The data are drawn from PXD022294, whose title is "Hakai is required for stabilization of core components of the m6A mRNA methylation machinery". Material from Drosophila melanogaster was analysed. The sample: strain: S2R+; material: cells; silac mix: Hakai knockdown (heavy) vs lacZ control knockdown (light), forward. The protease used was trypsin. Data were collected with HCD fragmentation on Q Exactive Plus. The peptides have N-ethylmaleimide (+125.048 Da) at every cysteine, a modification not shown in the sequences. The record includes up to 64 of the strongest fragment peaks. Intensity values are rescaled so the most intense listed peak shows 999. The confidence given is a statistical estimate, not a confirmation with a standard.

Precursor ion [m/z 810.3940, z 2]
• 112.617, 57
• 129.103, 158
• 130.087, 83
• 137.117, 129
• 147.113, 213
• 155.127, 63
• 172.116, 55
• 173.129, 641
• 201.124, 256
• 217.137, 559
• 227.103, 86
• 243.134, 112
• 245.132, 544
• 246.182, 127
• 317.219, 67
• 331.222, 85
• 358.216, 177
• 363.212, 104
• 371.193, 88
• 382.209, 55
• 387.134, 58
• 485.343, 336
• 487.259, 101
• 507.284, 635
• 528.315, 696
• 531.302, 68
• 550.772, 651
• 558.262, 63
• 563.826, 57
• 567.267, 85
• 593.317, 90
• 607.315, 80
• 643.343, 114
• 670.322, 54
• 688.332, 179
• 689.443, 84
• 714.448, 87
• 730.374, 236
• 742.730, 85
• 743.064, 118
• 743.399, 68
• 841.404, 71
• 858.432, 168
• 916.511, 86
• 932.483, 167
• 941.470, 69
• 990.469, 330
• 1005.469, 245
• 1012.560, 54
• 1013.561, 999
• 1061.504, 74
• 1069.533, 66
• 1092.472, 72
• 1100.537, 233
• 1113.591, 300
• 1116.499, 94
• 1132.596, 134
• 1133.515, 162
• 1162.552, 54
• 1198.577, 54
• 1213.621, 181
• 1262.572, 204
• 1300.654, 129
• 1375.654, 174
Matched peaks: y1 at 147.113; y2 at 246.182; y3 at 317.219; y5 at 528.315; y6 at 643.343; y7 at 730.374; y8 at 858.432; y9 at 1005.469; y10(2+) at 567.267; y11 at 1262.572; y12 at 1375.654; y12(2+) at 688.332; b2 at 245.132; b3 at 358.216; b4 at 487.259; b9 at 1092.472; y1-H2O at 129.103; y1-NH3 at 130.087; y8-NH3 at 841.404; y9-CH4SO at 941.470; y10-CH4SO at 1069.533; y10-NH3 at 1116.499; y10-H2O(2+) at 558.262; y11-CH4SO at 1198.577; a2 at 217.137; internal LEQ at 371.193; internal PNAV at 382.209
Match: MILEQM[+15.9949]QSDPNAVK
Assignment confidence: near certain
Next best: n/a
Formula: C67H114N18O24S2 | Precursor mass error: +2.4 ppm | Protein match: Stress-induced-phosphoprotein 1 (Stip1, Q9VPN5) | Residues: 453-466